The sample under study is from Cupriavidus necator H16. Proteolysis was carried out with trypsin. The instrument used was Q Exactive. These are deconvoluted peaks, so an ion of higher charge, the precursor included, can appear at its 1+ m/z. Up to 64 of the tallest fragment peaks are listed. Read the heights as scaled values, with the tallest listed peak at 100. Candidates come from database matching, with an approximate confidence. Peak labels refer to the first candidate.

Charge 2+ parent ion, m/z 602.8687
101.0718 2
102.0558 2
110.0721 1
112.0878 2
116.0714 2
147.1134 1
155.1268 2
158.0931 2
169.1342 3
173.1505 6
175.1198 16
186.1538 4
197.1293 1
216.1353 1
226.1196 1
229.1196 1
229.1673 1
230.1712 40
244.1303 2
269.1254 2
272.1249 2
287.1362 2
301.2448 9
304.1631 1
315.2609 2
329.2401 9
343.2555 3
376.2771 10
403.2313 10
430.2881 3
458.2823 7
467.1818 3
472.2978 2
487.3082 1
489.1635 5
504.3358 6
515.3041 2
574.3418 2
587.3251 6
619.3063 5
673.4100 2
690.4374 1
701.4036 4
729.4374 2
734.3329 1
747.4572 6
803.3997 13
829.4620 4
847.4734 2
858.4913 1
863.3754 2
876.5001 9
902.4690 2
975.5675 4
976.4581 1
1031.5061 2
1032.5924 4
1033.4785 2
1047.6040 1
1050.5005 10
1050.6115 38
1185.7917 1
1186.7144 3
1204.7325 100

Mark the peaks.
376.28 y_1+ +K(tmt), 504.34 y_2+ +Q, 690.44 y_4+ +SV, 747.46 y_5+ +G, 876.50 y_6+ +E, 329.24 b_1+ +(tmt)-V, 458.28 b_2+ +E, 515.30 b_3+ +G, 701.40 b_5+ +SV, 829.46 b_6+ +Q, 673.41 y_4-NH3+, 858.49 y_6-H2O+, 301.24 a_1+, 430.29 a_2+, 487.31 a_3+, 1204.73 parent+, 101.07 immonium Q, 102.06 immonium E, 230.17 tag ion

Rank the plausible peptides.
(tmt)-VEGSVQK(tmt) (0.95)